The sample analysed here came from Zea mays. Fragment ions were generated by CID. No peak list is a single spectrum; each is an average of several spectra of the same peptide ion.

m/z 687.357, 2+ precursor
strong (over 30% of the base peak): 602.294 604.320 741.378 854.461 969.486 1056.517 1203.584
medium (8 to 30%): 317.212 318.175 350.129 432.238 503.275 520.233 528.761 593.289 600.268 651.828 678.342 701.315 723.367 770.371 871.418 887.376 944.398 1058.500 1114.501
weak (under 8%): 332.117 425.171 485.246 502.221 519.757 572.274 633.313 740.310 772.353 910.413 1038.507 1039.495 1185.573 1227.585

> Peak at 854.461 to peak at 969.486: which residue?
For a gap of 115.025, the match is aspartate (D), with residue mass 115.027.

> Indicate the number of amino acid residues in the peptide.
13 amino acid residues.

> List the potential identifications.
AVFSDLHTADGLK (99%)

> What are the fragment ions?
y3 317.212, y4 432.238, y5 503.275, y6 604.320, y7 741.378, y8 854.461, y9 969.486, y9²⁺ 485.246, y10 1056.517, y10²⁺ 528.761, y11 1203.584, y11²⁺ 602.294, y12²⁺ 651.828, b3 318.175, b5 520.233, b6 633.313, b7 770.371, b8 871.418, b11 1114.501, b12 1227.585, y7-H2O 723.367, y10-H2O 1038.507, y10-H2O²⁺ 519.757, y11-H2O 1185.573, y11-H2O²⁺ 593.289, b5-H2O 502.221, parent-H2O²⁺ 678.342, FSD-H2O internal 332.117, FSD internal 350.129, HTAD internal 425.171, y10-H2O M+1 1039.495

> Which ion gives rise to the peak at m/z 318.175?
The m/z 318.175 peak is b3, meaning the first 3 residues (AVF), charge 1+.

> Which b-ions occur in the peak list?
b3, b5, b6, b7, b8, b11 and b12.